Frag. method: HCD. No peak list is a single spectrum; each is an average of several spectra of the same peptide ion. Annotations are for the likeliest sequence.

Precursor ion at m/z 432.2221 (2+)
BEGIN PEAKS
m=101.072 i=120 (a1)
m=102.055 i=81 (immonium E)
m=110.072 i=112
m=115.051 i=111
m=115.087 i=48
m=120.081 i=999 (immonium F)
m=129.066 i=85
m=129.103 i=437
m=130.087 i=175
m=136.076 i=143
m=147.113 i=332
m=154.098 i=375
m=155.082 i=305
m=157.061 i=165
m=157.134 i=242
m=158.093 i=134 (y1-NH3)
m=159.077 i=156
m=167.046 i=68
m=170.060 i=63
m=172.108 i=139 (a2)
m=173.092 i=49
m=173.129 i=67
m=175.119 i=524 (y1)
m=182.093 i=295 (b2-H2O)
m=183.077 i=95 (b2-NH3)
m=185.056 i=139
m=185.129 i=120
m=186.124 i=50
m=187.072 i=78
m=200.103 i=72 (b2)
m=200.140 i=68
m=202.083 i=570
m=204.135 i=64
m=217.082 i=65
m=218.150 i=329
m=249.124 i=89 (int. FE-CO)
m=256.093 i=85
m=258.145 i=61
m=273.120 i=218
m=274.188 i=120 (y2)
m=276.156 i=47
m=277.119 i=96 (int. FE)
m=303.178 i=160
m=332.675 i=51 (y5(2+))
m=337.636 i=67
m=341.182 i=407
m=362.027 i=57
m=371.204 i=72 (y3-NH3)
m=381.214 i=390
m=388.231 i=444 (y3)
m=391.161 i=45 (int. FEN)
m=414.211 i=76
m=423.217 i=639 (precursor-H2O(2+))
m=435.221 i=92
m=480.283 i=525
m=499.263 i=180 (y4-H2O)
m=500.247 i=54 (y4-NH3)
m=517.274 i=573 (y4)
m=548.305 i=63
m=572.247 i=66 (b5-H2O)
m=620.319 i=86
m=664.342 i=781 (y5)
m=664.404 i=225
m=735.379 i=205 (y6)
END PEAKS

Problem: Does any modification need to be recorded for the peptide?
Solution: No, none to report.

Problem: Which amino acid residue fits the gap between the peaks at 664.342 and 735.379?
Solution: Gap 71.037: alanine (A), residue mass 71.037.

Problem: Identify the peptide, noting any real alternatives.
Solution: QAFENVR
Est. probability: 99%

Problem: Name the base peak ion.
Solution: Assignment for m/z 120.081: immonium F, i.e. the immonium ion of phenylalanine.

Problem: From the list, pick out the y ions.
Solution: y1, y2, y3, y4, y5 and y6.